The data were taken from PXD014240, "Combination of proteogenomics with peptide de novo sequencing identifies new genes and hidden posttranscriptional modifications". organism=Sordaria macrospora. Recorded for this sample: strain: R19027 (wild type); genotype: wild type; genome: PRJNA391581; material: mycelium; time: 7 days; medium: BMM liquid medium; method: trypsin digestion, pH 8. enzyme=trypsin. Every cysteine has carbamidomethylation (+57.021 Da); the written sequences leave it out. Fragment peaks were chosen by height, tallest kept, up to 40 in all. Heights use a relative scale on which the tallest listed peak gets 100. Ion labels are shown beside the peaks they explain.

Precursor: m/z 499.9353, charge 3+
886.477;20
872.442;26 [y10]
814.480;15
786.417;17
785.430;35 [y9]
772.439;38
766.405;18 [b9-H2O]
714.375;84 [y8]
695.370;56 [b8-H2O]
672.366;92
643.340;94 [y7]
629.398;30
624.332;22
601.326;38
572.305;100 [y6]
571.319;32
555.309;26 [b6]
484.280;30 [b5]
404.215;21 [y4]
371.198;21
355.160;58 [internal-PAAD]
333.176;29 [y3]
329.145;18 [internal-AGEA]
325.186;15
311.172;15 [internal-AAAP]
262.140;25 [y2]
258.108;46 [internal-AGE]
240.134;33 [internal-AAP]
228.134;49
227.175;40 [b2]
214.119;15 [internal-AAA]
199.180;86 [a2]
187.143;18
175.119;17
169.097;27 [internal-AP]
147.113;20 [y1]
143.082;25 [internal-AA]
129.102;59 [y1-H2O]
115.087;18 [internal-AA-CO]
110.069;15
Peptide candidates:
- LLAGEAASAAAAPAADK: 0.99
Molecular formula: C64H108N18O23 | Monoisotopic mass: 1496.7835 Da | Mass error: +0.4 ppm | Share of listed intensity explained: 70% | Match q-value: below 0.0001 | Source protein: PWWP domain-containing protein (SMACR_04341, A0A8S9A1I4) | Residues: 527-543 | Species: Sordaria macrospora | Observed mass: 1496.784 Da